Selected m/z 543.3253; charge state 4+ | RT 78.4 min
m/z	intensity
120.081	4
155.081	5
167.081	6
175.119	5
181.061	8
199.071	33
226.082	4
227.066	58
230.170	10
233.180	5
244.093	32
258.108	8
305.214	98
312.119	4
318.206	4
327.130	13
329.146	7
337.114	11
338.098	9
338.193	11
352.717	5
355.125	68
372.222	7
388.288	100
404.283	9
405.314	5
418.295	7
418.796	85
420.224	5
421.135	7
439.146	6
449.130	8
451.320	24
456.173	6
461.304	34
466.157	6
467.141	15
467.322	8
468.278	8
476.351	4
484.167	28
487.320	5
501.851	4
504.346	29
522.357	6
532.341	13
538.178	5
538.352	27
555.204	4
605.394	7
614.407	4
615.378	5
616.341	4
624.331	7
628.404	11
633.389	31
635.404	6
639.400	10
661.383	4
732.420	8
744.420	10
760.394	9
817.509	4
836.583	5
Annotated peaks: 305.214: intact tag, 318.206: y3++, 352.717: y4-H3PO4++, 404.283: b1, 418.796: b2++, 451.320: y1, 467.322: b3++, 538.352: y2, 628.404: b6++, 635.404: y3, 817.509: y5-H3PO4, 836.583: b2
Proposed sequence: (tmtpro)-VK(tmtpro)PPPQIS(ph)PSK(tmtpro) (almost certain, 99%)
Chemical formula: C78[13C]21H168N17[15N]6O27P; Calculated mass: 2169.2744 Da; Bonds covered: 7 of 10; Species: Homo sapiens; Precursor neutral mass: 2169.272 Da

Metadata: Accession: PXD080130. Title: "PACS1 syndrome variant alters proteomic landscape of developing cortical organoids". organism=Homo sapiens. Recorded for this sample: material: cortical organoids. The proteins had been digested by trypsin. Fragment spectra were generated by HCD and measured on Orbitrap Fusion Lumos.